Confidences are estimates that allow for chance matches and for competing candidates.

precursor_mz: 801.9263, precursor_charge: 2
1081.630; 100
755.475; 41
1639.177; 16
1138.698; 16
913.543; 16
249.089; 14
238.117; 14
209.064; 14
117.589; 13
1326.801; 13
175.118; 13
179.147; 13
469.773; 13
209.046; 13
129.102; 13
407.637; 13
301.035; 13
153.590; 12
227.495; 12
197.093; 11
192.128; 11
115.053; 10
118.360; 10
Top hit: ATTM(ox)TPASAPIGTLVR
Reliability: fairly confident
Modifications: oxidation on M4; Molecular formula: C68H119N19O23S; Theoretical neutral mass: 1601.8447 Da; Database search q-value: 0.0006; Protein match: IPT/TIG domain-containing protein (NITMOv2_2480, A0A0K2GD69); Position in protein: 295-310; Measured neutral mass: 1601.838 Da; Order not fixed by the main ion series: A1-T5, P6-A7, S8-A9, P10-V15
Marked peaks: y1+ at 175.118 | int(TM(ox)) at 249.089 | y7+ at 755.475 | y9+ at 913.543 | y11+ at 1081.630

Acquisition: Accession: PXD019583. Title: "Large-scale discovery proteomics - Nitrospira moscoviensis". The sample analysed here came from Nitrospira moscoviensis. Conditions of this sample: run type: fraction series; strain: M-1; genome: NZ_CP011801.1; material: cells; medium: NOB mineral salts medium with nitrite; setting: membrane bioreactor, steady state; extract: soluble protein fraction, high pH reversed-phase fractionated; fraction: high pH fraction 5. The enzyme used for digestion was trypsin. The mass spectrometer was Q Exactive.